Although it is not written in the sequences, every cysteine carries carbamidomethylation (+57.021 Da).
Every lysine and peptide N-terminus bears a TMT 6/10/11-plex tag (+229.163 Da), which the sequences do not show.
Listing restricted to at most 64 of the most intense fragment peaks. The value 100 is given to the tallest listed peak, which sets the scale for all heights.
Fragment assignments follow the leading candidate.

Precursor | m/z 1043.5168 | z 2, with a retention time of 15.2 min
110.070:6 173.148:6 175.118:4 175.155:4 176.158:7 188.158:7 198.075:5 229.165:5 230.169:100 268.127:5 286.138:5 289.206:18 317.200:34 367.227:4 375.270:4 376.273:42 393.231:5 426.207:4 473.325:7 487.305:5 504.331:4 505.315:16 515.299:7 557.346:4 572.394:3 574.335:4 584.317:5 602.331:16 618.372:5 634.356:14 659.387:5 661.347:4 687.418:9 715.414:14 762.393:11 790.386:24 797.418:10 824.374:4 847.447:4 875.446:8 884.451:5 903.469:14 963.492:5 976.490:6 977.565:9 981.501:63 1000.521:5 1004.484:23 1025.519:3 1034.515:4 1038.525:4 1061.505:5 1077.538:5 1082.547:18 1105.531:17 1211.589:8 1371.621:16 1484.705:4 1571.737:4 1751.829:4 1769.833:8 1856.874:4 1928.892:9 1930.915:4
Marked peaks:
| m/z | ion |
|---|---|
| 230.169 | whole tag |
| 268.127 | PTS-H2O internal |
| 286.138 | PTS internal |
| 289.206 | a1 |
| 317.200 | b1 |
| 376.273 | y1 |
| 487.305 | a3 |
| 505.315 | y2 |
| 515.299 | b3 |
| 574.335 | a4 |
| 584.317 | b4-H2O |
| 602.331 | b4 |
| 634.356 | y3 |
| 687.418 | a5 |
| 715.414 | b5 |
| 797.418 | y4 |
| 847.447 | a6 |
| 875.446 | b6 |
| 884.451 | y5 |
| 963.492 | y6-H2O |
| 976.490 | a7 |
| 981.501 | y6 |
| 1004.484 | b7 |
| 1034.515 | parent-H2O++ |
| 1077.538 | a8 |
| 1082.547 | y7 |
| 1105.531 | b8 |
| 1211.589 | y8 |
| 1371.621 | y9 |
| 1484.705 | y10 |
| 1571.737 | y11 |
| 1751.829 | y13-H2O |
| 1769.833 | y13 |
Putative peptide: SPTSLCETPSYEEK, probability 0.99
Calculated mass: 2085.0342 Da
Error: -7.3 ppm
Share of listed intensity explained: 73%
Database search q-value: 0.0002
Order not shown by the fragments: P2-T3

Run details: Peptides were produced with trypsin as the protease. The technique used to fragment the peptides was HCD.